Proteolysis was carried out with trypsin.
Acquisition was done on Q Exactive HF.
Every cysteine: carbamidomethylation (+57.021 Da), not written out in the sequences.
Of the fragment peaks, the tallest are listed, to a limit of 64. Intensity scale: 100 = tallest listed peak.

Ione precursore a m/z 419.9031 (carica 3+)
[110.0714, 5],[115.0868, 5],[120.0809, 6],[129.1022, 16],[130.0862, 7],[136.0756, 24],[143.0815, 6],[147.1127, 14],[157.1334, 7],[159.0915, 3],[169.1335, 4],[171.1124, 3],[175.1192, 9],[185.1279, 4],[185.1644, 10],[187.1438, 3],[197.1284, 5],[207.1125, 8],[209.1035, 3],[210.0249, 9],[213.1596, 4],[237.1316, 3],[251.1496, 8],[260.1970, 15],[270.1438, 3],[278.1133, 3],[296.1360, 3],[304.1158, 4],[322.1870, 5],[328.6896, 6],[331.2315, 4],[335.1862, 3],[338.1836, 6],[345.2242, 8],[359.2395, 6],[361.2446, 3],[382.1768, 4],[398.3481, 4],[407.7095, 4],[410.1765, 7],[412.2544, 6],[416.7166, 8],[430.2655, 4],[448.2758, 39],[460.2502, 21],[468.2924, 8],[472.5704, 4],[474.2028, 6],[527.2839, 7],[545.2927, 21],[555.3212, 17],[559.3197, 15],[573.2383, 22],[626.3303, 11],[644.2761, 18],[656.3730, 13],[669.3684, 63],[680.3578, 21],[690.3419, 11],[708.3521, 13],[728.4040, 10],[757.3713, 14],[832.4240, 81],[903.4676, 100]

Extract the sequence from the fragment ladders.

Given a precursor m/z of 419.9031 and a charge of 3+, the neutral mass equals 1256.687 Da.

y ladder, starting at 19.018 for water plus a proton, read from the C-terminus:
y1 147.1127: +128.0949 = K
y2 260.1970: +113.0843 = L/I
y3 331.2315: +71.0345 = A
y4 468.2924: +137.0609 = H
y5 555.3212: +87.0288 = S
y6 669.3684: +114.0472 = N
y7 832.4240: +163.0556 = Y
y8 903.4676: +71.0436 = A
Delta (MH+ - last y): 354.23 = residues not identified by this step

Result: <gap 354.23>AYNSHALK, incomplete where a mass is shown. Read L as L or I.

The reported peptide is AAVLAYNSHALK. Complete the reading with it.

AAVL accounts for the 354.23 gap (calc. 354.227).
Its calculated mass is 1256.688 Da, and the precursor gives 1256.687.

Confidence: confident
Matched peaks: y_1 = 147.1127 | y_2 = 260.1970 | y_3 = 331.2315 | y_4 = 468.2924 | y_5 = 555.3212 | y_6 = 669.3684 | y_6++ = 335.1862 | y_7 = 832.4240 | y_7++ = 416.7166 | y_8 = 903.4676 | b_2 = 143.0815 | y_1-H2O = 129.1022 | y_1-NH3 = 130.0862 | y_7-H2O++ = 407.7095 | a_2 = 115.0868 | internal LA-CO = 157.1334 | internal AV = 171.1124 | internal LA = 185.1279 | internal VL-CO = 185.1644 | internal HA = 209.1035 | internal VL = 213.1596 | internal YN = 278.1133 | internal SHA = 296.1360 | internal HAL = 322.1870 | internal NSHA = 410.1765 | imm(H) = 110.0714 | imm(Y) = 136.0756